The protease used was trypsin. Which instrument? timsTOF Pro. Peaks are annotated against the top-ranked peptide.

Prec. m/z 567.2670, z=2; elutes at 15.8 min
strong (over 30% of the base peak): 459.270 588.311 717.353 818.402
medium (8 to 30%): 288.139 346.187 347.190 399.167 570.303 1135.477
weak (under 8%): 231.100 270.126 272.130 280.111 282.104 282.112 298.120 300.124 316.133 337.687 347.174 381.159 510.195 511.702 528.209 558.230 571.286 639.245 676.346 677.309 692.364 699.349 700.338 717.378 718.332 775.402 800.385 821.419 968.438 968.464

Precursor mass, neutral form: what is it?
Neutral mass = 2 × (m/z − 1.00728) = 1132.519 Da.

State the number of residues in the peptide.
Residues: 9.

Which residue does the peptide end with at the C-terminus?
That is arginine (R).

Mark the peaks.
internal TE (231.100), y2-17 (272.130), a2 (288.139), b2-18 (298.120), b2 (316.133), y3 (346.187), b3-18 (399.167), y4 (459.270), b4-18 (528.209), y5-18 (570.303), y5-17 (571.286), y5 (588.311), y6-18 (699.349), y6-17 (700.338), y6 (717.353), y7-18 (800.385), y7 (818.402)

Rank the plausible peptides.
EWTEEIGNR
Probability: 99%

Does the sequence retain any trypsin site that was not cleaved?
No site was missed.

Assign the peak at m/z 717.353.
The m/z 717.353 peak is y6, meaning the last 6 residues (EEIGNR), charge 1+.